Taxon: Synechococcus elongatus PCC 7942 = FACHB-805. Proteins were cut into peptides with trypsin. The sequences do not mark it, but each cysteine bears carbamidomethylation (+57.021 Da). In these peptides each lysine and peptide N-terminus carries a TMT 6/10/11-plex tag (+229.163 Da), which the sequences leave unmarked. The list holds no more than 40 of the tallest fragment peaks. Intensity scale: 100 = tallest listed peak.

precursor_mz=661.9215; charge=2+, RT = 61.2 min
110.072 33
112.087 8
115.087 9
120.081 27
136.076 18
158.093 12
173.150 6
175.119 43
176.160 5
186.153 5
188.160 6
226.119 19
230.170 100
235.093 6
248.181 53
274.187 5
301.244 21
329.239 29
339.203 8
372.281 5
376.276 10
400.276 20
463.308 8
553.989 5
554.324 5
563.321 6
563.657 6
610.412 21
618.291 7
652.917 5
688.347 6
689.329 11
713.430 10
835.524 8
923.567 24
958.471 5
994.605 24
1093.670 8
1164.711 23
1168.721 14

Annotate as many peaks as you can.
175.119 [y1 +R] | 713.430 [y6] | 923.567 [y8 +PL] | 994.605 [y9 +A] | 329.239 [b1 +V] | 400.276 [b2 +A] | 610.412 [b4 +PL] | 835.524 [b6 +PQ] | 158.093 [y1-NH3] | 301.244 [a1] | 372.281 [a2] | 652.917 [precursor-H2O++] | 339.203 [LPQ internal] | 112.087 [imm R-NH3] | 230.170 [intact tag]

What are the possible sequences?
VAPLPQIISR
Confidence in the match: firm